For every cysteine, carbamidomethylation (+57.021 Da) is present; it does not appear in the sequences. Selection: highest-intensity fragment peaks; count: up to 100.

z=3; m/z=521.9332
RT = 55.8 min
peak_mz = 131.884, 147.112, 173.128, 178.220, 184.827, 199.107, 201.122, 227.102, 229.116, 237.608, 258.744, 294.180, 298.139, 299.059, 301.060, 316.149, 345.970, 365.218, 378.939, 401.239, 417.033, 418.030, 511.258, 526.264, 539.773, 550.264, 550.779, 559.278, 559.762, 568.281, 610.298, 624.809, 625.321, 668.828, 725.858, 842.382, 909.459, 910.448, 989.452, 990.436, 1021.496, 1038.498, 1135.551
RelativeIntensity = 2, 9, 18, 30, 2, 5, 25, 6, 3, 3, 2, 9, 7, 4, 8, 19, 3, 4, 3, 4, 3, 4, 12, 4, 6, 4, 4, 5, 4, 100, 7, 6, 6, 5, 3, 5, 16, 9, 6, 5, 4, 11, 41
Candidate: LSDIPEGK(gg)NMAFK
ID confidence: 99%
Elemental formula: C68H110N18O22S | Calculated monoisotopic mass: 1562.7763 Da | Precursor mass error: +1.0 ppm | Share of listed intensity explained: 67% | Cleavages seen: 9 of 12 | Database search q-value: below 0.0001 | Neutral mass: 1562.778 Da | Order taken from the database: L1-S2, G7-K8, N9-M10
Ions assigned: 568.281 = y_9 2+; 1135.551 = y_9; 201.122 = b_2; 316.149 = b_3; 173.128 = a_2; 909.459 = y_7; 1038.498 = y_8; 294.180 = y_2; 147.112 = y_1; 298.139 = b_3-H2O; 610.298 = y_5; 227.102 = int. PE; 199.107 = int. PE-CO; 559.278 = y_9-H2O 2+; 365.218 = y_3; 559.762 = y_9-NH3 2+; 229.116 = int. DI

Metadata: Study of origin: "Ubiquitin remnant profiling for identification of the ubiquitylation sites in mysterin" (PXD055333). Sampled organism(s): Homo sapiens. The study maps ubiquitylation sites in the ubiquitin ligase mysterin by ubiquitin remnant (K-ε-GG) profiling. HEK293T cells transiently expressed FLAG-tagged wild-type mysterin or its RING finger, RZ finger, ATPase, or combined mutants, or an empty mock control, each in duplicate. Sample details: strain: HEK293T; material: cells; genotype: mysterin ATPase mutant (K2426A/K2775A) overexpression; extract: K-ε-GG ubiquitin remnant peptide enrichment. The protease here was trypsin. Fragment spectra were generated by HCD and measured on Orbitrap Fusion Lumos.